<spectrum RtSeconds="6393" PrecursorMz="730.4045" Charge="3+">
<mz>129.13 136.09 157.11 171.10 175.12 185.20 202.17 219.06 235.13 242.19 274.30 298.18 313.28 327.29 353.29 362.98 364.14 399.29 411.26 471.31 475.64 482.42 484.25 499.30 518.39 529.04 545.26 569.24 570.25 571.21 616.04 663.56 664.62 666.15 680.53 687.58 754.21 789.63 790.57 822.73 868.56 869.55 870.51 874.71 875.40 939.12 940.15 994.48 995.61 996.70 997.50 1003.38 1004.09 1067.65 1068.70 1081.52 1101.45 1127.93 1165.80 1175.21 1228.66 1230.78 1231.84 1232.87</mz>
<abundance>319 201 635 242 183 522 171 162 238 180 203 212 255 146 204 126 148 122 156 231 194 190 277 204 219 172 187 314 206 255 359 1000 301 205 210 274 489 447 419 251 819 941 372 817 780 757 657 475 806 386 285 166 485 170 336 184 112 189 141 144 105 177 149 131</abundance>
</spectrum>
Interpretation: ALQEGIAFQ[Deamidated]YAKPLLAAEVR
Conf.: probable, 95%
Modified residues: deamidation on Q9; Formula: C101H161N25O29; Theoretical neutral mass: 2188.1892 Da; Precursor error: +1.1 ppm; Backbone bonds with an ion: 14 of 19; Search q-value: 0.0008; Order not shown by the fragments: A1-L2, A11-K12, P13-L15
Fragment matches: 868.56 is y8, 874.71 is y16++, 939.12 is y17++, 157.11 is a2 or y1-H2O, 185.20 is b2, 754.21 is y13++, 789.63 is y14++, 616.04 is y11++, 313.28 is b3, 680.53 is y12++, 499.30 is b5, 274.30 is y2, 136.09 is imm Y, 545.26 is y5, 175.12 is y1, 1230.78 is y11, 202.17 is y3++, 1067.65 is y10, 1003.38 is y18++, 411.26 is y11+++, 1231.84 is y11 isotope

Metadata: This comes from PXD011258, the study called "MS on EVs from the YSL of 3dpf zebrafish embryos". The biological material was derived from Danio rerio. Embryos dissociated with collagenase I; exosomes isolated from supernatant by ultracentrifugation; GFP-trap enrichment; nanoLC C18 100 min gradient on Orbitrap Fusion, HCD with ion trap MS2. The proteins underwent trypsin digestion. The measurements used LTQ Orbitrap as the mass spectrometer and HCD for fragmentation. Fragment tolerance: 0.5 m/z.